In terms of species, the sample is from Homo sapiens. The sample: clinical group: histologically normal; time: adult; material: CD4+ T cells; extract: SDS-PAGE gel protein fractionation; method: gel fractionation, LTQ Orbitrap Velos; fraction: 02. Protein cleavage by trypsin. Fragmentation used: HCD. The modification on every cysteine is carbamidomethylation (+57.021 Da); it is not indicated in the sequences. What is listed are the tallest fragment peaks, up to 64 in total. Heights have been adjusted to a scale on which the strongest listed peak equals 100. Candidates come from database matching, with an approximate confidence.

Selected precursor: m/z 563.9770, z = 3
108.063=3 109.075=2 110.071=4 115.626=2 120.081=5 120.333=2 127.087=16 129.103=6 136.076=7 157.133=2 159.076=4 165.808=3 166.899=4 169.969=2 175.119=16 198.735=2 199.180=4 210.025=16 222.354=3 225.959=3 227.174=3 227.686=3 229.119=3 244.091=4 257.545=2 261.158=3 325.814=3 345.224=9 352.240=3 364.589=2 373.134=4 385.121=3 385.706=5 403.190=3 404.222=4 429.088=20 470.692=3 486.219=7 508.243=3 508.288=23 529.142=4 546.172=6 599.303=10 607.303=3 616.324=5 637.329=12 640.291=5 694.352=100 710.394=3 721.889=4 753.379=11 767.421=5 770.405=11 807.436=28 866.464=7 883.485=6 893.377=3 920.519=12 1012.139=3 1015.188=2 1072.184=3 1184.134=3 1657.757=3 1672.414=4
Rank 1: LDQELK[Carbamyl]LIGEYGLR
Probability: 98%
Modified residues: carbamylation on K6 | Formula: C75H124N20O24 | Calculated mass: 1688.9097 Da | Mass error: -0.3 ppm | Intensity explained: 61% | Observed mass: 1688.909 Da
Peak assignments:
- immonium Y, 136.076
- y1, 175.119
- internal-LI-CO, 199.180
- internal-LI, 227.174
- b2, 229.119
- internal-DQ, 244.091
- y3, 345.224
- internal-DQE, 373.134
- b6++, 385.706
- y7++, 404.222
- b4, 486.219
- y4, 508.288
- b5, 599.303
- y5, 637.329
- y6, 694.352
- b6-NH3, 753.379
- b6, 770.405
- y7, 807.436
- b7-NH3, 866.464
- b7, 883.485
- y8, 920.519